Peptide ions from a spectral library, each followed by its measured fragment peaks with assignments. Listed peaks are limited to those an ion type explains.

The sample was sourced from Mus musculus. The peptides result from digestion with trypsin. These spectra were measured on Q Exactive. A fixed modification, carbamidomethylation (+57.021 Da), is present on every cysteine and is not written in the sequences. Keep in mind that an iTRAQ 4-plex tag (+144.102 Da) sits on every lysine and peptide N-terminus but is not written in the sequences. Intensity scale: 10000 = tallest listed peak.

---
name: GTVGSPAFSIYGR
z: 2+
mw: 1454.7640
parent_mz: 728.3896
peak_mz: [112.087,120.081,136.076,145.108,158.092,169.097,174.135,175.119,202.130,215.114,232.140,235.107,238.118,256.129,275.183,285.168,303.178,313.150,316.165,374.252,378.177,384.236,395.203,402.247,403.197,441.260,459.268,508.288,516.283,518.306,528.290,546.300,595.321,714.390,719.385,742.389,813.425,861.457,893.456,910.478,930.481,948.491,997.510,1036.522,1037.510,1054.531,1153.599,1254.648]
abundance: [480,1108,1592,1074,1213,1223,1975,3223,3101,903,1147,441,468,524,3840,1490,7227,543,1178,4441,2188,984,1904,2937,1853,471,3464,1024,729,1417,3184,2769,1469,1771,1044,1281,1318,518,925,8857,1031,511,3044,880,555,10000,3113,2130]
annotation: ["immonium R-NH3","immonium F","immonium Y","tag ion","y1-NH3","PA internal","a1","y1","b1","y2-NH3","y2","FS internal","SPA-H2O internal","SPA internal","a2","b2-H2O","b2","GSPA internal","PAF internal","a3","y3-NH3","b3-H2O","y3","b3","SPAF internal","b4-H2O","b4","y4","PAFSI internal","a5","b5-H2O","b5","y5","b7","precursor-H2O(2+)","y6","y7","b8","y8-NH3","y8","b9-H2O","b9","y9","y10-H2O","y10-NH3","y10","y11","y12"]
Confidence in the match: very high

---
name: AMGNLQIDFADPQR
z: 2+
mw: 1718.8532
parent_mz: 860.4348
peak_mz: [120.081,145.108,158.093,175.119,188.150,198.124,216.145,226.118,242.149,286.150,347.186,382.219,383.202,400.230,404.208,490.256,498.232,518.251,733.363,759.394,848.389,987.506,1089.531,1202.616,1203.613,1373.681]
abundance: [737,1409,227,2610,648,272,1288,1057,339,348,458,337,1300,10000,538,407,196,2510,1000,950,247,457,312,190,219,265]
annotation: ["immonium F","tag ion","y1-NH3","y1","a1","PQ-CO internal","b1","PQ internal","LQ internal","y2-NH3","b2","y3-H2O","y3-NH3","y3","b3","a4","y4-NH3","b4","y6","b6","y7","b8","y9","y10","y10 isotope","y12"]
Confidence in the match: very high

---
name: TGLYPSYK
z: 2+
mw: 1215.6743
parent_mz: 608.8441
peak_mz: [136.076,145.108,167.081,185.092,218.161,246.157,291.215,303.178,388.267,416.263,454.278,523.301,541.310,551.333,579.326,620.351,638.363,801.427,971.534]
abundance: [1953,2798,231,230,1140,964,5327,1116,5249,5620,3140,290,2053,1433,1884,636,10000,2249,779]
annotation: ["immonium Y","tag ion","PS-H2O internal","PS internal","a1","b1","y1","b2","a3","b3","y2","y3-H2O","y3","a4","b4","y4-H2O","y4","y5","y7"]
Confidence in the match: very high

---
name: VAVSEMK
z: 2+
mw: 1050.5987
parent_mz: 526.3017
peak_mz: [102.055,145.108,216.182,244.177,291.215,315.215,386.289,414.283,422.255,501.317,533.287,551.298,620.315,630.357,638.330,737.399,808.436]
abundance: [429,7384,1172,1711,10000,2284,904,1445,4531,592,655,1104,444,626,5507,2082,4809]
annotation: ["immonium E","tag ion","a1","b1","y1","b2","a3","b3","y2","b4","y3-H2O","y3","y4-H2O","b5","y4","y5","y6"]
Confidence in the match: high